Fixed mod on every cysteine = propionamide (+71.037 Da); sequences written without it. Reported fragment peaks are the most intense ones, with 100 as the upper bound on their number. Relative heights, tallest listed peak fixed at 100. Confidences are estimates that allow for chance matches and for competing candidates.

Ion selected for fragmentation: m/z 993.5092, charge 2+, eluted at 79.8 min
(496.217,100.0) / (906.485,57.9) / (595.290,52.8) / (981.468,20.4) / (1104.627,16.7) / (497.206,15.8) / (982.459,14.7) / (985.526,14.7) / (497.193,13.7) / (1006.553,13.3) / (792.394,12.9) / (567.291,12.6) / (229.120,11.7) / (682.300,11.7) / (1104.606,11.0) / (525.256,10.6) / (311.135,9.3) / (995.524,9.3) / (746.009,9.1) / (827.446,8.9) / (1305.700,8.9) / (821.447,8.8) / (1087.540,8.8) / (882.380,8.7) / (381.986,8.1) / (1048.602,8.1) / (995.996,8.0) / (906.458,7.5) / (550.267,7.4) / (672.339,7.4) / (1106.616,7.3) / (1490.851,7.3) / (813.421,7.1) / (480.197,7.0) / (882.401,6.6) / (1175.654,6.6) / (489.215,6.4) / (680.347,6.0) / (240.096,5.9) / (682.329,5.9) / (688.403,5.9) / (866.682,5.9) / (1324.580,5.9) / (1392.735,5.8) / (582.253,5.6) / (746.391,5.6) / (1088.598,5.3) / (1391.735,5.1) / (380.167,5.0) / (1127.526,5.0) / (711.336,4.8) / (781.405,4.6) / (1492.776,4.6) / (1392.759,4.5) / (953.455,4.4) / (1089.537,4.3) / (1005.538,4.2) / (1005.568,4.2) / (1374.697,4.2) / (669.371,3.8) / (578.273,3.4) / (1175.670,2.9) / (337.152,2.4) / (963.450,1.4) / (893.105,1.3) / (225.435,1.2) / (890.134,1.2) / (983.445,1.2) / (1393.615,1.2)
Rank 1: [Glu->pyro-Glu]-EQANAVSEAVVSSVNTVATK
Chance of being right: 0.40
Also possible: none
Labelled peaks:
mz,ion
240.096,b2
311.135,b3
496.217,b5
567.291,a6
595.290,b6
682.329,b7
882.401,b9
906.485,y9
963.450,b10-H2O
981.468,b10
1005.568,y10
1104.627,y11
1175.670,y12
1374.697,y14-NH3
1391.735,y14
1392.735,y14 iso1

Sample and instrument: Taxon: Homo sapiens. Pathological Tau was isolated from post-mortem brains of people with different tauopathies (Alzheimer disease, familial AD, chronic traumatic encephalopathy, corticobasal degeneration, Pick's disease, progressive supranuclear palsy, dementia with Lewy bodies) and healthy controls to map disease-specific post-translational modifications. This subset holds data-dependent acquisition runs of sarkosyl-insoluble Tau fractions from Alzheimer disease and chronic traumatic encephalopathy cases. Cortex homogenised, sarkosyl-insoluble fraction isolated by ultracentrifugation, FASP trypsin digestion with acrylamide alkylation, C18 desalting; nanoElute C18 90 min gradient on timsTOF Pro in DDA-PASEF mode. Peptides were produced with trypsin as the protease. Note that the instrument was timsTOF Pro.